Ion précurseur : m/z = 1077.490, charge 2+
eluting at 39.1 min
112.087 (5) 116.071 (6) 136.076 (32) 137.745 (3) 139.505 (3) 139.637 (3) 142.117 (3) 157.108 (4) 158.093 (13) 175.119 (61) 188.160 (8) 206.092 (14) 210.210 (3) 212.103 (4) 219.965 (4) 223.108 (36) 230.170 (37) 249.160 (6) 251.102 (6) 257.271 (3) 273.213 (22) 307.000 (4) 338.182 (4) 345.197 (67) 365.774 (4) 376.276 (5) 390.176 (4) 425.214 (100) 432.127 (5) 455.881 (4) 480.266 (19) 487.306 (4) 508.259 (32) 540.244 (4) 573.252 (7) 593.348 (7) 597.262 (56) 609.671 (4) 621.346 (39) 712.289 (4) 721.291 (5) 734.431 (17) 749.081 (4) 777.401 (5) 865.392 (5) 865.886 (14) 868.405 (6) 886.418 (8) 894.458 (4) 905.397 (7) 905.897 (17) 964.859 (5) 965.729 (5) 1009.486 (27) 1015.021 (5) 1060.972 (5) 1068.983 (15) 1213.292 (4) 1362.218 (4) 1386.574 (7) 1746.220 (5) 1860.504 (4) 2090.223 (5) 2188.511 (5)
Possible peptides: {"[TMT6plex]-DYLLC[Carbamidomethyl]DYNRDGDSYR": "firm"}
Mods: a TMT 6/10/11-plex tag on the N-terminus and carbamidomethylation on C5 | Monoisotopic mass: 2152.9687 Da | Matched intensity: 73% | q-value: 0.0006 | Observed mass: 2152.965 Da
Peaks accounted for:
mz,ion
112.09,Imm-R-NH3
136.08,Imm-Y
157.11,y1-H2O
158.09,y1-NH3
175.12,y1
223.11,internal SY-CO
230.17,cleaved tag
251.10,internal SY
338.18,y2
345.20,b1
425.21,y3
480.27,a2
508.26,b2
540.24,y4
573.25,y9 2+
593.35,a3
597.26,y5
621.35,b3
712.29,y6
734.43,b4
865.39,b12 2+
894.46,b5
905.40,y14 2+
1009.49,b6
1068.98,precursor-NH3 2+

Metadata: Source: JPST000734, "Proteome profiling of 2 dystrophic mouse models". Sample organism: Mus musculus. Experimental condition: strain: C57BL/6 background; material: tibialis anterior muscle; health: mixed: healthy and Duchenne muscular dystrophy models; time: 80 weeks of age; multiplexed genotypes: wild type, mdx, mdx52 (3 mice each); fraction: IEF fraction 18. Protein digestion was performed with trypsin. For these measurements the instrument was Q Exactive and fragmentation was done by HCD.